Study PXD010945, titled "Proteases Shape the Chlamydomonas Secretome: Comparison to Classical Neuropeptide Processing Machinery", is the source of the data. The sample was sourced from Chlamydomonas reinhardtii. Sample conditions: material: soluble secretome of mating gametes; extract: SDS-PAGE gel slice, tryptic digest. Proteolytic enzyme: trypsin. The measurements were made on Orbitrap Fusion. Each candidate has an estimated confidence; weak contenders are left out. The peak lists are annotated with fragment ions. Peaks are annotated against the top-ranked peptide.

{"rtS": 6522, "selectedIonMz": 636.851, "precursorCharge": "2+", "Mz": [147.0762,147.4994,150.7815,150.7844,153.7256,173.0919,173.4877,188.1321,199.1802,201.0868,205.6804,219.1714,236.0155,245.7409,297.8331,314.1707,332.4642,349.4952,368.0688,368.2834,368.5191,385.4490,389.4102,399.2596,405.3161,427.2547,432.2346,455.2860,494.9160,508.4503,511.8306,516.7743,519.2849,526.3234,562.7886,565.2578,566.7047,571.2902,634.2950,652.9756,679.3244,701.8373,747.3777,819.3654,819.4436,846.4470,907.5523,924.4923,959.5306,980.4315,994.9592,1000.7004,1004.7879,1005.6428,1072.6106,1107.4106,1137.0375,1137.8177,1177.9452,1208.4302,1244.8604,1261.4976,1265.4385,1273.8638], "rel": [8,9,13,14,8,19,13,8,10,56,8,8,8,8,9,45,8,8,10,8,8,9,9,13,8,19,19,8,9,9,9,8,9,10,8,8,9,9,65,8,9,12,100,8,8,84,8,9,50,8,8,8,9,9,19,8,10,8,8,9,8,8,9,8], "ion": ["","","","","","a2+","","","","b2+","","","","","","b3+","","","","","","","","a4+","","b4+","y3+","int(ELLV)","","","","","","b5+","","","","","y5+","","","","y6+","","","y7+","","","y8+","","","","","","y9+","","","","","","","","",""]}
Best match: AELLVLSDWAR
Confidence: 99%
Calculated monoisotopic mass: 1271.6874 Da; Matched intensity: 53%; Cleavages seen: 6 of 10; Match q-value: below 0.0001; Species: Chlamydomonas reinhardtii; Order not shown by the fragments: A1-E2, S7-D8, W9-R11